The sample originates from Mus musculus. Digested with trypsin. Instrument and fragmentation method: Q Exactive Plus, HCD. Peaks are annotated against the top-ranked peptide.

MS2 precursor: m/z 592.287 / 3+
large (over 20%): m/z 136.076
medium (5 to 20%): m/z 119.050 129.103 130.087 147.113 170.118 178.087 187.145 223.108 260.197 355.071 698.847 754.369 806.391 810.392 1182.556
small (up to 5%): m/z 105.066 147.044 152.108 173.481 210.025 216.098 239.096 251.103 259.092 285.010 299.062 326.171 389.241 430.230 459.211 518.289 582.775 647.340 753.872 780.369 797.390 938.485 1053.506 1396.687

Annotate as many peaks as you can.
147.113 (y1); 260.197 (y2); 389.241 (y3); 518.289 (y4); 810.392 (y6); 938.485 (y7); 1053.506 (y8); 1182.556 (y9); 1396.687 (y10); 698.847 (y10++); 806.391 (y12++); 251.103 (b2); 129.103 (y1-H2O); 130.087 (y1-NH3); 582.775 (y9-H2O++); 753.872 (y11-H2O++); 754.369 (y11-NH3++); 797.390 (y12-H2O++); 223.108 (a2); 216.098 (int. SQ); 259.092 (int. EE); 430.230 (int. SQK(+86.04)); 459.211 (int. K(+86.04)ED); 136.076 (Imm-Y)

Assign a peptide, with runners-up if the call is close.
  YSQK(+86.04)EDKYEEEIK | 90%

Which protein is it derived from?
Tropomyosin alpha-3 chain (Tpm3, P21107), residues 215 to 227; it is shared, with other genes numbering 2.

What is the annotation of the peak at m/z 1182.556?
The ion y9 gives the peak at m/z 1182.556; it corresponds to the last 9 residues (EDKYEEEIK), charge 1+.